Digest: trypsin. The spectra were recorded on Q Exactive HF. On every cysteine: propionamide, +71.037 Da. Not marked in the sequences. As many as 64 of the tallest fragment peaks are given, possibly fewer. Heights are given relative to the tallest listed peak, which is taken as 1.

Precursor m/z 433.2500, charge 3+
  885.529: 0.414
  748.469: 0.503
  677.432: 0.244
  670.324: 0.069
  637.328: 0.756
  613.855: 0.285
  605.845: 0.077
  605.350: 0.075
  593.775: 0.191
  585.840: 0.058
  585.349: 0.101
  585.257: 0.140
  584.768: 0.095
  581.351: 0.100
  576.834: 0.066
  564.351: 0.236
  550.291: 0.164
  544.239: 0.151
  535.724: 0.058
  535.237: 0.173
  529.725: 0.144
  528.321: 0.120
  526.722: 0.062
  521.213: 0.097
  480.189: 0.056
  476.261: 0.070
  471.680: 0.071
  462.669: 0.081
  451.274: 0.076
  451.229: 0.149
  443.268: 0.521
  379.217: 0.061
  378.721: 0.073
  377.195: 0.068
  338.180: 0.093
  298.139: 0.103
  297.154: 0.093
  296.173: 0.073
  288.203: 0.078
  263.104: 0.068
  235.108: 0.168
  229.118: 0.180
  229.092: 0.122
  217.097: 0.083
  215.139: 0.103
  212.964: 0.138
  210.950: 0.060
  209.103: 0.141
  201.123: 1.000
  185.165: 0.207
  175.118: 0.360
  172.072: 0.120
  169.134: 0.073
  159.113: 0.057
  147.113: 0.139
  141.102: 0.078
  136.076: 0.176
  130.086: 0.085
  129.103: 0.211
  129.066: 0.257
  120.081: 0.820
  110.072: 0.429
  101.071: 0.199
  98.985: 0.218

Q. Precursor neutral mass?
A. The neutral mass is 1296.728 Da, from (m/z − 1.00728) × 3.

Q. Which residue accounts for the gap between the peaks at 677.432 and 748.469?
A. The gap amounts to 71.037; the matching residue is alanine (A) at residue mass 71.037.

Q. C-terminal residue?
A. That is arginine (R).

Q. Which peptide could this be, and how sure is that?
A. AGNGIHAILLYR (85%)

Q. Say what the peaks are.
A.
- 443.268: y7 2+
- 748.469: y6
- 110.072: imm. H
- 885.529: y7
- 175.118: y1
- 613.855: y11 2+
- 129.066: b2
- 677.432: y5
- 564.351: y4
- 101.071: a2
- 136.076: imm. Y
- 229.092: int(GNG)
- 528.321: y9 2+
- 585.349: y10 2+
- 338.180: y2
- 451.274: y3
- 605.350: y11-NH3 2+
- 576.834: y10-NH3 2+

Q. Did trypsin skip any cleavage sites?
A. No missed cleavages.

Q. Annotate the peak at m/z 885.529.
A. m/z 885.529 corresponds to y7, i.e. the last 7 residues (HAILLYR), charge 1+.